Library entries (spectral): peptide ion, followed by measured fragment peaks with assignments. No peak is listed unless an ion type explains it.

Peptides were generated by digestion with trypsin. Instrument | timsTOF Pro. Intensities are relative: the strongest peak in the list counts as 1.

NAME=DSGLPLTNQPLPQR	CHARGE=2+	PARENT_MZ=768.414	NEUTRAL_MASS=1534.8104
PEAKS
1) 1163.6508|1.000 [y10]
2) 610.3654|0.227 [y5]
3) 953.5133|0.120 [y8]
4) 852.4667|0.106 [y7]
5) 400.2287|0.105 [y3]
6) 1146.6323|0.078 [y10-NH3]
7) 1145.6327|0.073 [y10-H2O]
8) 345.1741|0.056 [a4]
9) 1276.7427|0.052 [y11]
10) 1066.6027|0.049 [y9]
11) 738.4265|0.048 [y6]
12) 373.1698|0.043 [b4]
13) 926.4573|0.041 [b9]
14) 554.2894|0.041 [int PLTNQ]
15) 242.0744|0.031 [b3-H2O]
16) 260.0851|0.031 [b3]
17) 1535.8212|0.029 [precursor]
18) 583.3057|0.024 [b6]
19) 1136.6023|0.023 [b11]
20) 684.3580|0.020 [b7]
21) 1119.5809|0.020 [b11-NH3]
22) 835.4445|0.015 [y7-NH3]
23) 909.4297|0.014 [b9-NH3]
24) 383.2027|0.010 [y3-NH3]
Estimated probability: 0.99